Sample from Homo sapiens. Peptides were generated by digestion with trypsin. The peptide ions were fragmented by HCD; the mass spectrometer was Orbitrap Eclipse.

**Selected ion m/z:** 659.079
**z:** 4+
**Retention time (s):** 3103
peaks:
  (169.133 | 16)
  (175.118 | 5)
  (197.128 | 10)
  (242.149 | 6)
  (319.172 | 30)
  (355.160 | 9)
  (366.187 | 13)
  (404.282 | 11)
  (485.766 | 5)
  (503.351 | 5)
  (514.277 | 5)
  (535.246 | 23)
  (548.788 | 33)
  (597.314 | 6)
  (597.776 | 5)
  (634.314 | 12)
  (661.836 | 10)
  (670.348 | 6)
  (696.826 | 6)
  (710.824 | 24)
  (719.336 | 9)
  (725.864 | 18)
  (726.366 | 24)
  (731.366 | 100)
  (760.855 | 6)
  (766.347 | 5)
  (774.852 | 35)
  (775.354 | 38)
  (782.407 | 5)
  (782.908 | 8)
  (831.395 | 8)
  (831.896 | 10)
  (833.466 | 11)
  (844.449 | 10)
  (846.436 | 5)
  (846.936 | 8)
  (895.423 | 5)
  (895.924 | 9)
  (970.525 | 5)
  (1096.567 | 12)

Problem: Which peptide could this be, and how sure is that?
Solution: (tmtpro)-VVNTDHGS(ph)PEQLQIPVTDSGR, probability 99%

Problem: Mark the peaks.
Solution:
169.133 PV-CO internal
175.118 y1
197.128 PV internal
242.149 QL internal
319.172 y3
355.160 PEQ internal
366.187 y7++
404.282 b1
485.766 b6++
503.351 b2
514.277 b7++
535.246 y5
548.788 b8-H3PO4++
597.314 b9-H3PO4++
597.776 b8++
634.314 y6
661.836 b10-H3PO4++
710.824 b10++
725.864 b11-H3PO4++
726.366 b11-H3PO4++ 13C
731.366 y7
774.852 b11++
775.354 b11++ 13C
782.407 b12-H3PO4++
782.908 b12-H3PO4++ 13C
831.395 b12++
831.896 b12++ 13C
833.466 b5
844.449 y8
846.436 b13-H3PO4++
846.936 b13-H3PO4++ 13C
895.423 b13++
895.924 b13++ 13C
970.525 b6
1096.567 b8-H3PO4

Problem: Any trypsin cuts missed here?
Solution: There are none.

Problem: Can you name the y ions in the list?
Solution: y1, y3, y5, y6, y7 and y8.

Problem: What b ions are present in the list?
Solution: b1, b2, b5, b6, b7, b8, b10, b11, b12 and b13.